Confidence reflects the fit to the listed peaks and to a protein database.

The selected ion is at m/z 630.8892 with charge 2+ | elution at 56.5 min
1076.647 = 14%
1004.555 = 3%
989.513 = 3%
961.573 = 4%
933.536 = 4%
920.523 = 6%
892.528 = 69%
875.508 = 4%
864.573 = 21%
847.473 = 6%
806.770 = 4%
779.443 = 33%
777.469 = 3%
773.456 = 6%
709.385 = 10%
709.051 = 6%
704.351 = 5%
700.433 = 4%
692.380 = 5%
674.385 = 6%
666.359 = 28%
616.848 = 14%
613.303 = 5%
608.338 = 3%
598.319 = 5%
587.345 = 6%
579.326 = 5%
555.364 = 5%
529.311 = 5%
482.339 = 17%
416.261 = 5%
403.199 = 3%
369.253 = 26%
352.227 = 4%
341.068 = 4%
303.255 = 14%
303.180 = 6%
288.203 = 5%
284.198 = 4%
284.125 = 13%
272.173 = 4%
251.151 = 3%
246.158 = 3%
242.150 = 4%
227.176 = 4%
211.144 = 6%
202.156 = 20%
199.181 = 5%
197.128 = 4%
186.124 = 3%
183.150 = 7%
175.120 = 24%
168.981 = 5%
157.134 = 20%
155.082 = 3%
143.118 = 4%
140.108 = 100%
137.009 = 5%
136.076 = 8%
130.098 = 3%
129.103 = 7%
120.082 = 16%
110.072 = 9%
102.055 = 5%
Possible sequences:
1. K[+56.0262]K[+56.0262]LLSYIQR (very likely, 90%)
PTMs: propionylation on K1 and propionylation on K2
Calculated monoisotopic mass: 1259.7602 Da
Precursor error: +2.9 ppm
Protein: Deoxynucleoside triphosphate triphosphohydrolase SAMHD1 (SAMHD1, Q9Y3Z3)
Taxon: Homo sapiens
Observed mass: 1259.764 Da
Residues the ladder does not order: none
Explained peaks: 136.076 [imm Y]; 157.134 [a1]; 175.120 [y1]; 303.180 [y2]; 352.227 [b2-NH3]; 369.253 [b2]; 416.261 [y3]; 482.339 [b3]; 579.326 [y4]; 666.359 [y5]; 779.443 [y6]; 875.508 [y7-NH3]; 892.528 [y7]; 1076.647 [y8]

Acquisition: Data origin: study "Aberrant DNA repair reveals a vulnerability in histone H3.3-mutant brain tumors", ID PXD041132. This one is from Homo sapiens. The sample: strain: U2OS; material: cells (histone gel bands from total extract). Digestion protease: trypsin. Spectra were recorded on Q Exactive HF using HCD fragmentation.